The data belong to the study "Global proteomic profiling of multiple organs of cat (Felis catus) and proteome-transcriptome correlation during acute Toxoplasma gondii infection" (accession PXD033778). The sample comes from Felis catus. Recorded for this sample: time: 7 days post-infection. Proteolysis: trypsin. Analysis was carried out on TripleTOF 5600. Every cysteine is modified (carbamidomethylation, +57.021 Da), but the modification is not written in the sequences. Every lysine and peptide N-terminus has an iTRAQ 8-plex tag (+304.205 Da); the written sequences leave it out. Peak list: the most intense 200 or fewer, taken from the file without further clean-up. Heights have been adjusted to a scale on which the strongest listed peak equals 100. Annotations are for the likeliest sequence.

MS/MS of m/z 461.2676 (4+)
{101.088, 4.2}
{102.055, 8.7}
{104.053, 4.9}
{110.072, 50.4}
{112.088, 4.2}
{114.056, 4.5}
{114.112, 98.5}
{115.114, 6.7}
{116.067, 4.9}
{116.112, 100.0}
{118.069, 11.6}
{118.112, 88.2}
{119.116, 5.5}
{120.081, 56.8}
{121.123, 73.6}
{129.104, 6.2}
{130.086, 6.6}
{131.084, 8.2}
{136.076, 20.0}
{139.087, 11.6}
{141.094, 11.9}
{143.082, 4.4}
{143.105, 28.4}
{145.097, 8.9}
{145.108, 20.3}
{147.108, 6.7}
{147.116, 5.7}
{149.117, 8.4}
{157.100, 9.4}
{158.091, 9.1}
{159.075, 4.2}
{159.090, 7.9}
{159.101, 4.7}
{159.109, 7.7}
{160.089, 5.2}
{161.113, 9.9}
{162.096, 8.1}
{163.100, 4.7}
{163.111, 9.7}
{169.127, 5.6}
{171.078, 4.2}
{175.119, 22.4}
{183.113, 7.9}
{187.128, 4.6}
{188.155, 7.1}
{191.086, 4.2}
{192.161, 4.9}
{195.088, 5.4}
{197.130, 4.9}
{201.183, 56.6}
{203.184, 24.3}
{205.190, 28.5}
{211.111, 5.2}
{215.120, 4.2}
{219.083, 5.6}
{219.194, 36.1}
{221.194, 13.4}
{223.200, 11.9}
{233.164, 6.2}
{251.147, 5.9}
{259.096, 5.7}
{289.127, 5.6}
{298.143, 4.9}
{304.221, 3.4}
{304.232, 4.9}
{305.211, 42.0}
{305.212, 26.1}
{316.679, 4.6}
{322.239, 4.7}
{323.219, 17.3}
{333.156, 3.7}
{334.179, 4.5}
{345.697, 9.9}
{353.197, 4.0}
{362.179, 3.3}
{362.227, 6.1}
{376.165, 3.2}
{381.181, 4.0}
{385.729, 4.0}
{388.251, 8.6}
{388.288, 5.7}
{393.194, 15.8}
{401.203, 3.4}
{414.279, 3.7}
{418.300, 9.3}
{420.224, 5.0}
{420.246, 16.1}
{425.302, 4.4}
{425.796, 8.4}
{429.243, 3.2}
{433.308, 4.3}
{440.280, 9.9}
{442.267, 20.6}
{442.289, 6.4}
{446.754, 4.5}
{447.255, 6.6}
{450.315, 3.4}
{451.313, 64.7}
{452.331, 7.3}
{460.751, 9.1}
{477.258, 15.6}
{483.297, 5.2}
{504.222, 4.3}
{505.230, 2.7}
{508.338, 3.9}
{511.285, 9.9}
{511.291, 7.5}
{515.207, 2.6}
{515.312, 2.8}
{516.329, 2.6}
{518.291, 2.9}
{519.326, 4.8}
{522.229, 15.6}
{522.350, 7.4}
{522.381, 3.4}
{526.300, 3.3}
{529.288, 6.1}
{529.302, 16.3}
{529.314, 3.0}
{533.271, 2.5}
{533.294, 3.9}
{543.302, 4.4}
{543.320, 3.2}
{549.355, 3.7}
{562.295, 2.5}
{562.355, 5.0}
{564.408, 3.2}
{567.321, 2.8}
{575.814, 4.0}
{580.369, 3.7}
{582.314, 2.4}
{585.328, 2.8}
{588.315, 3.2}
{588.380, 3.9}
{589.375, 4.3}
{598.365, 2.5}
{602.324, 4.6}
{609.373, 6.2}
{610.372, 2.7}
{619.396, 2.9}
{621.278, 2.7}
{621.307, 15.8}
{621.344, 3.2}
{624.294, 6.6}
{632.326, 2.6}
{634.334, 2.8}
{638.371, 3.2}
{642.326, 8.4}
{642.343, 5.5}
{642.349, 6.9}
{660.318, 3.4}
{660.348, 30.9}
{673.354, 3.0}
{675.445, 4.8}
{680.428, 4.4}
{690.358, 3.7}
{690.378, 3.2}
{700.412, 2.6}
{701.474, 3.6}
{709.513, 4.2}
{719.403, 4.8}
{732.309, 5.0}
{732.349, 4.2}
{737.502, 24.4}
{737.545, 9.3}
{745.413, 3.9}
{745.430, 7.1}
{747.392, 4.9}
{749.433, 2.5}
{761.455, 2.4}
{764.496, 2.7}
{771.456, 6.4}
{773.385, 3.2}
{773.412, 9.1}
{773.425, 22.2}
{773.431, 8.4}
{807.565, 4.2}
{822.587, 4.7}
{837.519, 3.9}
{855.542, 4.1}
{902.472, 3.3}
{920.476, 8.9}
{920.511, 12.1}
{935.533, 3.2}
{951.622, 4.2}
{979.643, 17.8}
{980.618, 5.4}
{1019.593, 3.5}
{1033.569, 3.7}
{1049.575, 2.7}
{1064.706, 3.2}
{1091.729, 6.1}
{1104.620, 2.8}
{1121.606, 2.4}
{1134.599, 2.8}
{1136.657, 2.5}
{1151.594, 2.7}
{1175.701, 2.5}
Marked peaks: 451.313 (y(1) +K); 522.350 (y(2) +A); 609.373 (y(3) +S); 680.428 (y(4) +A); 442.267 (b(1) +H); 529.302 (b(2) +S); 660.348 (b(3) +M); 773.431 (b(4) +L); 920.511 (b(5) +F); 1033.569 (b(6) +I); 433.308 (y(1)-18); 526.300 (y(7)-18^2); 511.291 (b(2)-18); 642.326 (b(3)-18); 902.472 (b(5)-18); 414.279 (a(1)); 745.430 (a(4)); 102.055 (imm(E)); 104.053 (imm(M)); 110.072 (imm(H)); 305.212 (intact tag); 114.112 (reporter); 115.114 (reporter); 116.112 (reporter); 118.112 (reporter); 119.116 (reporter); 121.123 (reporter); 610.372 (y(3) M+1)
Putative peptide: HSMLFIEASAK [0.90]
Modified residues: only the fixed ones; Calculated monoisotopic mass: 1841.0331 Da; Error: +4.5 ppm; Intensity explained: 35%; Cleavages seen: 10 of 10; Taxon: Felis catus; Measured neutral mass: 1841.041 Da; Stretches of unproven order: none